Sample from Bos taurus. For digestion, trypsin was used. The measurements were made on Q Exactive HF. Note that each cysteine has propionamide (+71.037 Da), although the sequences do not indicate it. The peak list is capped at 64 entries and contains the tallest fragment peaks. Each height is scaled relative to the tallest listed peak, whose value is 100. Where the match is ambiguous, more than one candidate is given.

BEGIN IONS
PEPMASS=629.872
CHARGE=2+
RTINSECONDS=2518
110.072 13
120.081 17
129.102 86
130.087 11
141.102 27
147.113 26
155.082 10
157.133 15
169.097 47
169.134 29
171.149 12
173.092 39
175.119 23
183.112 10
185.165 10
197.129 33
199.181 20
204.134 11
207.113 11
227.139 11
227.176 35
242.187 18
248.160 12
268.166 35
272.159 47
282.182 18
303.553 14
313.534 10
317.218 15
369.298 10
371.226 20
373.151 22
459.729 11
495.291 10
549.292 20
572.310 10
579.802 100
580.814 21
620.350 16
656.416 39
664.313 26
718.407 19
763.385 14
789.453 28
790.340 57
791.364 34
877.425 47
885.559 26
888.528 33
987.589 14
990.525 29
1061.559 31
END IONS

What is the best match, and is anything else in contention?
TAVVVASSGAVLGK, 0.99

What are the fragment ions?
147.113 → y1
204.134 → y2
317.218 → y3
718.407 → y8
789.453 → y9
888.528 → y10
987.589 → y11
173.092 → b2
272.159 → b3
371.226 → b4
129.102 → y1-H2O
130.087 → y1-NH3
155.082 → b2-H2O

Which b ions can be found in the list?
b2, b3 and b4.

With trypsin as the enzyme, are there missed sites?
No missed cleavages.

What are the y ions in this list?
y1, y2, y3, y8, y9, y10 and y11.

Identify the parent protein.
Beta-ureidopropionase 1 (UPB1, A0A3Q1MFR9), residues 180 to 193.